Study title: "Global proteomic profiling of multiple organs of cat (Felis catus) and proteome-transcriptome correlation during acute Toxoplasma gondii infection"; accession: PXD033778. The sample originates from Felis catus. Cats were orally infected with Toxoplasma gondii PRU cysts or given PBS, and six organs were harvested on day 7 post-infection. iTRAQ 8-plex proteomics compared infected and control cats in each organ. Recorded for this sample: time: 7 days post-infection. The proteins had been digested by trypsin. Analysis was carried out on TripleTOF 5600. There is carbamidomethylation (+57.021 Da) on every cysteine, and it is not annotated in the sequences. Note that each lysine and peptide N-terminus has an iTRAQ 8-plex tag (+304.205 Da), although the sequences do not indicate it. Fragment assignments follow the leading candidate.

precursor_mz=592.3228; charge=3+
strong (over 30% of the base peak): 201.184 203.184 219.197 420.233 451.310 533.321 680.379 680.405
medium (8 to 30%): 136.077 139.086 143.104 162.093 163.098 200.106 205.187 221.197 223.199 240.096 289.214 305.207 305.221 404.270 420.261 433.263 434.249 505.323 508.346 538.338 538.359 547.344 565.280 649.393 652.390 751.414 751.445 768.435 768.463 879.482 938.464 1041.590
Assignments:
y1 451.310
y2 538.359
y4 768.435
b1 420.233
b2 533.321
b3 680.405
b4 751.414
b5 879.482
y3-H2O 649.393
a2 505.323
a3 652.390
Shortlist:
  DIFAQQTESK [confident, 99%]
Modified residues: only the fixed ones
Molecular formula: C64[13C]14H127N19[15N]2O25
Monoisotopic mass: 1773.9722 Da
Intensity explained: 41%
Protein match: Rho GTPase activating protein 18 (ARHGAP18, A0ABI7X1V1)
Taxon: Felis catus
Order taken from the database: T7-E8